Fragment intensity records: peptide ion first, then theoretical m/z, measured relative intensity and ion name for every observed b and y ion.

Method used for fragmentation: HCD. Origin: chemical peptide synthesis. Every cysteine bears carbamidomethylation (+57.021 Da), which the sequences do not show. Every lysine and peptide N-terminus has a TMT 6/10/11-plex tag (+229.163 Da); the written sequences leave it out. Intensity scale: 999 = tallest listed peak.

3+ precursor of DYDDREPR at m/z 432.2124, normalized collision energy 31
175.1190	80	y(1)
272.1717	430	y(2)
279.1613	240	y(4)(2+)
336.6748	999	y(5)(2+)
345.1971	120	b(1)
447.7114	110	b(5)(2+)
475.7200	90	y(7)(2+)
508.2605	70	b(2)
512.2327	150	b(6)(2+)
560.7590	20	b(7)(2+)
623.2874	609	b(3)
738.3144	70	b(4)

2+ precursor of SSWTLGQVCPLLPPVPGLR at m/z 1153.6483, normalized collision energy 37
175.1190	120	y(1)
288.2030	10	y(2)
317.2022	160	b(1)
404.2343	240	b(2)
442.2773	280	y(4)
541.3456	20	y(5)
590.3136	220	b(3)
638.3984	80	y(6)
691.3613	390	b(4)
735.4512	999	y(7)
804.4453	220	b(5)
848.5353	70	y(8)
861.4668	150	b(6)
989.5254	270	b(7)
1058.6721	180	y(10)
1088.5938	180	b(8)
1218.7028	150	y(11)
1248.6244	120	b(9)
1317.7711	80	y(12)
1345.6772	10	b(10)
1445.8297	20	y(13)
1458.7612	70	b(11)
1502.8512	120	y(14)
1571.8453	40	b(12)
1615.9353	40	y(15)
1716.9829	30	y(16)

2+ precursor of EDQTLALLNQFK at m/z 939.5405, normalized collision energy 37
359.2128	290	b(1)
376.2757	559	y(1)
474.2397	999	b(2)
523.3442	430	y(2)
602.2983	340	b(3)
651.4027	240	y(3)
703.3460	490	b(4)
765.4457	460	y(4)
816.4301	539	b(5)
878.5297	350	y(5)
887.4672	869	b(6)
991.6138	240	y(6)
1000.5513	529	b(7)
1062.6509	250	y(7)
1113.6353	220	b(8)
1175.7350	100	y(8)
1227.6782	110	b(9)
1276.7826	70	y(9)
1355.7368	70	b(10)
1404.8412	80	y(10)
1502.8052	40	b(11)
1519.8682	40	y(11)

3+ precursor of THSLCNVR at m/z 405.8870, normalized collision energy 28
175.1190	150	y(1)
234.6420	410	b(2)(2+)
274.1874	40	y(2)
274.6341	80	y(4)(2+)
278.1581	519	b(3)(2+)
331.1761	60	y(5)(2+)
331.2179	110	b(1)
334.7001	70	b(4)(2+)
374.6922	40	y(6)(2+)
388.2303	190	y(3)
414.7154	40	b(5)(2+)
468.2768	320	b(2)
471.7369	70	b(6)(2+)
548.2609	999	y(4)
555.3088	200	b(3)
661.3450	280	y(5)
748.3770	220	y(6)

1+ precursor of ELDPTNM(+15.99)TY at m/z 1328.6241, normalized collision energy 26
359.2128	40	b(1)
472.2969	70	b(2)
544.2072	10	y(4)
587.3238	999	b(3)
684.3766	20	b(4)
742.3076	170	y(6)
785.4243	90	b(5)
857.3345	20	y(7)
899.4672	140	b(6)
970.4186	20	y(8)
1046.5026	90	b(7)
1147.5503	90	b(8)

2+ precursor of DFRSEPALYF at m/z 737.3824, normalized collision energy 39
166.0863	200	y(1)
329.1496	310	y(2)
345.1971	450	b(1)
432.7243	549	b(5)(2+)
481.2507	490	b(6)(2+)
492.2656	240	b(2)
516.7692	999	b(7)(2+)
573.3113	529	b(8)(2+)
610.3235	40	y(5)
648.3667	40	b(3)
654.8429	160	b(9)(2+)
864.4413	160	b(5)
961.4941	70	b(6)
982.4993	80	y(8)
1032.5311	270	b(7)
1129.5676	320	y(9)
1145.6152	150	b(8)